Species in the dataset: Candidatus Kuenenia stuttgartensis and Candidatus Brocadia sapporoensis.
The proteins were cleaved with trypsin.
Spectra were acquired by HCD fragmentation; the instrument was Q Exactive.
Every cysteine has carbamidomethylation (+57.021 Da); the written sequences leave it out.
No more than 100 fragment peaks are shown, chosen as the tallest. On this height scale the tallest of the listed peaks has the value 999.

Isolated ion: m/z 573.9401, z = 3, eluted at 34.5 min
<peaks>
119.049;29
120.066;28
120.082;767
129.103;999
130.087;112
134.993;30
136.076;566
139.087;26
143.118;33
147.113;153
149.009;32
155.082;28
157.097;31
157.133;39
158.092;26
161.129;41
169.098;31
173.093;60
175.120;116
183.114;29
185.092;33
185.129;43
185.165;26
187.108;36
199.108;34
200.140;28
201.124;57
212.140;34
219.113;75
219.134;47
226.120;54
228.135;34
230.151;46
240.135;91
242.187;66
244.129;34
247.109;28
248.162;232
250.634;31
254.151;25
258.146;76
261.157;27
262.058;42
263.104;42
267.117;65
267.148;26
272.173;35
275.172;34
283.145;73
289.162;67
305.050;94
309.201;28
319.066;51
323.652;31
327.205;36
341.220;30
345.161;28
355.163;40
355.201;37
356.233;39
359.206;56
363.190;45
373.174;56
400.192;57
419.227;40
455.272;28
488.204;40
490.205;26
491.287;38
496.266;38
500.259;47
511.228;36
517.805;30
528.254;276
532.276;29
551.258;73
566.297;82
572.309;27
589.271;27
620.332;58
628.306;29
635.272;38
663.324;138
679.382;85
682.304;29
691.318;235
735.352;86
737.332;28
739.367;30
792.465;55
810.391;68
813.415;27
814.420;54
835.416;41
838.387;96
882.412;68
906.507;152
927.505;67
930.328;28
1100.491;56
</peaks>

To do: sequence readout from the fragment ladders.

Taking the precursor at m/z 573.9401 with its charge of 3+, we get a neutral mass of 1718.798 Da.

y ions read from the C-terminal end; the starting point is water plus a proton (19.018):
y1 147.113: +128.095 = K
y2 248.162: +101.049 = T
y3 363.190: +115.028 = D
y4 491.287: +128.097 = K
y5 620.332: +129.045 = E
y6 735.352: +115.020 = D
y7 882.412: +147.060 = F
Remainder from the last y ion to MH+: 837.39 = a gap that this step does not resolve

b series from the N-terminal end, starting value H+ (1.007):
b? 400.192: +399.185 = a gap that this step does not resolve
b? 528.254: +128.062 = Q
b? 691.318: +163.064 = Y
b? 838.387: +147.069 = F
b? 1100.491: +262.104 = a gap (could be D + F, in either order)

Result: (399.185 Da)QYFFDEKDTK, incomplete where a mass is shown.

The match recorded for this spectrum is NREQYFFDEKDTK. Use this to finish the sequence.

399.185 = NRE (calculated 399.187)
The whole peptide comes to 1718.790 Da, against 1718.798 measured.

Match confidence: secure
Annotated peaks: Imm-F = 120.08, y1-H2O = 129.10, y1-NH3 = 130.09, Imm-Y = 136.08, y1 = 147.11, y3-H2O(2+) = 173.09, y2-H2O = 230.15, y2 = 248.16, int(DEK-H2O) = 355.16, y3 = 363.19, int(DEK) = 373.17, b3 = 400.19, int(DEKD) = 488.20, y4 = 491.29, a4 = 500.26, b4-NH3 = 511.23, b4 = 528.25, y5 = 620.33, a5 = 663.32, b5 = 691.32, y6 = 735.35, a6 = 810.39, b6 = 838.39, y7 = 882.41, b8 = 1100.49
Looks chimeric with: LKNIIFNGTK, charge 2, m/z 574.35; its peaks: b2 = 242.19, b3 = 356.23, y4 = 419.23, y5 = 566.30, y6 = 679.38, y7 = 792.47, y8 = 906.51